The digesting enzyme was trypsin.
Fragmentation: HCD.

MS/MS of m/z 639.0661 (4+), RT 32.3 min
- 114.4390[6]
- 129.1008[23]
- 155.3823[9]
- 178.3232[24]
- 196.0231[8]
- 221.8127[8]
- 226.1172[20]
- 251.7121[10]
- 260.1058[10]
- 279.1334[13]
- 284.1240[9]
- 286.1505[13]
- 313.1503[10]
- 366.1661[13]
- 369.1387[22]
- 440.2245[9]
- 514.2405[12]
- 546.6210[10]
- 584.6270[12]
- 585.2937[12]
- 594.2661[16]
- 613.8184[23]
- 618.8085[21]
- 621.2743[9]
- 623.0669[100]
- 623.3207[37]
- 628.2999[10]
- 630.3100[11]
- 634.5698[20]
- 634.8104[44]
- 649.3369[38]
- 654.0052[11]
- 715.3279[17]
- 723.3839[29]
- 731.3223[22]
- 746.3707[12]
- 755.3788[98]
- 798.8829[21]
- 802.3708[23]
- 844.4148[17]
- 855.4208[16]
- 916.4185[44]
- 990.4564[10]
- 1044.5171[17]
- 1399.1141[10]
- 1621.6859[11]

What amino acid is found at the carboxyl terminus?
It is arginine (R).

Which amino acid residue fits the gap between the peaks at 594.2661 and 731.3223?
The separation is 137.0562, consistent with histidine (H) at residue mass 137.0589.

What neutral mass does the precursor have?
By the relation M = (m/z − 1.00728) × 4, M is 2552.235 Da.

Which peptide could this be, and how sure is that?
* REPGSTSSNKPDAPTALLHQM[Oxidation]GSR, 99%

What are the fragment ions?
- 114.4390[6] unknown
- 129.1008[23] unknown
- 155.3823[9] unknown
- 178.3232[24] unknown
- 196.0231[8] unknown
- 221.8127[8] unknown
- 226.1172[20] unknown
- 251.7121[10] unknown
- 260.1058[10] unknown
- 279.1334[13] unknown
- 284.1240[9] int. EPG
- 286.1505[13] b2
- 313.1503[10] unknown
- 366.1661[13] y6(2+)
- 369.1387[22] unknown
- 440.2245[9] b4
- 514.2405[12] b10-NH3(2+)
- 546.6210[10] y15(3+)
- 584.6270[12] y16(3+)
- 585.2937[12] unknown
- 594.2661[16] y5
- 613.8184[23] y11(2+)
- 618.8085[21] unknown
- 621.2743[9] unknown
- 623.0669[100] p-CH4SO(4+)
- 623.3207[37] p-CH4SO(4+)+i
- 628.2999[10] b6
- 630.3100[11] unknown
- 634.5698[20] p-H2O(4+)
- 634.8104[44] p-NH3(4+)
- 649.3369[38] y12(2+)
- 654.0052[11] b19(3+)
- 715.3279[17] b7
- 723.3839[29] unknown
- 731.3223[22] y6
- 746.3707[12] y14-H2O(2+)
- 755.3788[98] y14(2+)
- 798.8829[21] b16(2+)
- 802.3708[23] b8
- 844.4148[17] y7
- 855.4208[16] b17(2+)
- 916.4185[44] b9
- 990.4564[10] unknown
- 1044.5171[17] b10
- 1399.1141[10] unknown
- 1621.6859[11] unknown